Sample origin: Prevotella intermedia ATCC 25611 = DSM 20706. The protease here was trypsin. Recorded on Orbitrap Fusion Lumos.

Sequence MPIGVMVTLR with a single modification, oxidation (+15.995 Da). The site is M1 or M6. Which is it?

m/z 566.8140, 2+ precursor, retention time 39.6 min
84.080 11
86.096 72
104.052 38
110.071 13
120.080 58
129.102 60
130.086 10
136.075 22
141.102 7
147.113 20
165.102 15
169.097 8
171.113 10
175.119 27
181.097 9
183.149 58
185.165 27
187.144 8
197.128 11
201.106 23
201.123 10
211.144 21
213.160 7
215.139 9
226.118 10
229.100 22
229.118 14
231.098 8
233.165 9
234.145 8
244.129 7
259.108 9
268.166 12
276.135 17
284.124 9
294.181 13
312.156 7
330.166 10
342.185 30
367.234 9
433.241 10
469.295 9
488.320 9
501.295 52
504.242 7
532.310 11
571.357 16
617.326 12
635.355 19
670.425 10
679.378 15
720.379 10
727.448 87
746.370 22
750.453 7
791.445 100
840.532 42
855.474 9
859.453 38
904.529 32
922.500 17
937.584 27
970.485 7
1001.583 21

What is seen for y9++ at 501.295, y7 at 791.445 and y8 at 904.529 fits M6 and does not fit M1. The site is M6, that is, MPIGVM[+15.9949]VTLR.

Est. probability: 0.99
Peak assignments:
* 175.119 = y1 +R
* 488.320 = y4 +VTL
* 635.355 = y5 +M[+15.9949]
* 791.445 = y7 +GV
* 904.529 = y8 +I
* 1001.583 = y9 +P
* 501.295 = y9++
* 229.100 = b2 +MP
* 342.185 = b3 +I
* 571.357 = y5-CH4SO
* 670.425 = y6-CH4SO
* 727.448 = y7-CH4SO
* 840.532 = y8-CH4SO
* 937.584 = y9-CH4SO
* 469.295 = y9-CH4SO++
* 201.106 = a2
* 268.166 = int. PIG
* 367.234 = int. PIGV
* 86.096 = imm L/I
* 104.052 = imm M